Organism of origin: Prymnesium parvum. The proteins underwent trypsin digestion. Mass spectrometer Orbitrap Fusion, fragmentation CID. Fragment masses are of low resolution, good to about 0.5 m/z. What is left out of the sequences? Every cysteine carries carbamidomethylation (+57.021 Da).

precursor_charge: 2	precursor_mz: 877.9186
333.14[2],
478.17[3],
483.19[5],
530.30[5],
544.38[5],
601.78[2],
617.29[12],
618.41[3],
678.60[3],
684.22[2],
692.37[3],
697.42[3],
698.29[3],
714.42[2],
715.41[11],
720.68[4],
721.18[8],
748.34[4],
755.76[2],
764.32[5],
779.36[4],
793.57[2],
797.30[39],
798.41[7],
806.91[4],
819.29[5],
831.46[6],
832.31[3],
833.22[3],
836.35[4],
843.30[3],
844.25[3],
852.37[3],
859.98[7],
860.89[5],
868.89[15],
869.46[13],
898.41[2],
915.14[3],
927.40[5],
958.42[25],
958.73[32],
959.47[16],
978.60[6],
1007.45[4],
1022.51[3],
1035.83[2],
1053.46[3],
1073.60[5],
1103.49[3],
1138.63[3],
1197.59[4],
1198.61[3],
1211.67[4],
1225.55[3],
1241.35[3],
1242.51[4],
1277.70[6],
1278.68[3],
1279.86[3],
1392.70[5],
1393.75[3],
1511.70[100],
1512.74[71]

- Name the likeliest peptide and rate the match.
  AAGDYGFDPLGFGKDPK (prob. 99%)

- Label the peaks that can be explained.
  - 478.17: b5
- 544.38: y5
- 721.18: y13++
- 748.34: y7
- 779.36: b8-H2O
- 797.30: b8
- 798.41: b8 isotope
- 806.91: y15++
- 868.89: p-H2O++
- 958.73: y9
- 1007.45: b10
- 1073.60: y10
- 1211.67: b12
- 1277.70: y12
- 1278.68: y12 isotope
- 1511.70: b15
- 1512.74: b15 isotope

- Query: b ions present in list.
  b5, b8, b10, b12 and b15.

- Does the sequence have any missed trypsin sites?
  Cleavage did not occur after K14; the total is 1.

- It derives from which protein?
  Uncharacterized protein (AB1Y20_002454, A0AB34JB50), residues 160 to 176.

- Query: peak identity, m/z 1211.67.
  The ion observed at m/z 1211.67 is b12. It represents the first 12 residues (AAGDYGFDPLGF), charge 1+.